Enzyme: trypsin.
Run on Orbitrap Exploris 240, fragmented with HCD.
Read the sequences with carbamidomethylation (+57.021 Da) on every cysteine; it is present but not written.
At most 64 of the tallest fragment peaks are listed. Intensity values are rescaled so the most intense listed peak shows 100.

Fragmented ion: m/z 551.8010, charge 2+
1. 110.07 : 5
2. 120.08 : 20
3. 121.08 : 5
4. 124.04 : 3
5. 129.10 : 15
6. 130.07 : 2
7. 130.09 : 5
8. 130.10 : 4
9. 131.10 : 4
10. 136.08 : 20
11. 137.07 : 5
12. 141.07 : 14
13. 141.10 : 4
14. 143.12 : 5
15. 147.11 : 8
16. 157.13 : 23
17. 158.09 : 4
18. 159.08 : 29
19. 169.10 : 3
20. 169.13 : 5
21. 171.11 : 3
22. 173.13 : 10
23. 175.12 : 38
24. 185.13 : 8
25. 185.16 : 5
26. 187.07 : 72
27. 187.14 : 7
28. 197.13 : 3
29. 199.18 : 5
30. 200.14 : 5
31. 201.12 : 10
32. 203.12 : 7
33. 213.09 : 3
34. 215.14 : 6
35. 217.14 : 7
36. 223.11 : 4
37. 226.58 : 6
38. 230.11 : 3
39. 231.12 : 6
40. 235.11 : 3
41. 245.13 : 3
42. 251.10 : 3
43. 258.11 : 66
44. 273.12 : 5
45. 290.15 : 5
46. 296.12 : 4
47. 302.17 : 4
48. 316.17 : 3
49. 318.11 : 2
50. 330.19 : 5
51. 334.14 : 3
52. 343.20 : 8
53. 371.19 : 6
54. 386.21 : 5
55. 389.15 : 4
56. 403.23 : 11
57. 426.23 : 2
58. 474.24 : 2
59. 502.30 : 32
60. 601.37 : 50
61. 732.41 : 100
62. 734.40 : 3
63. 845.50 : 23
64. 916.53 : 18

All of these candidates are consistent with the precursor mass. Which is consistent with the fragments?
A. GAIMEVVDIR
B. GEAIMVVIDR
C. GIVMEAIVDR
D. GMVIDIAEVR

B: GEAIMVVIDR. Matched b and y ions per candidate: 4 for A, 11 for B, 4 for C and 2 for D.

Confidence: 0.99
What each peak is: 157.13 (internal AI-CO), 158.09 (y1-NH3+), 159.08 (a2+), 175.12 (y1+), 185.13 (internal AI), 187.07 (b2+), 203.12 (internal MV-CO), 217.14 (internal IM-CO), 230.11 (a3+), 231.12 (internal MV), 245.13 (internal IM), 258.11 (b3+), 273.12 (y2-NH3+), 290.15 (y2+), 316.17 (internal AIM), 330.19 (internal MVV), 343.20 (a4+), 371.19 (b4+), 386.21 (y3-NH3+), 403.23 (y3+), 502.30 (y4+), 601.37 (y5+), 732.41 (y6+), 845.50 (y7+), 916.53 (y8+)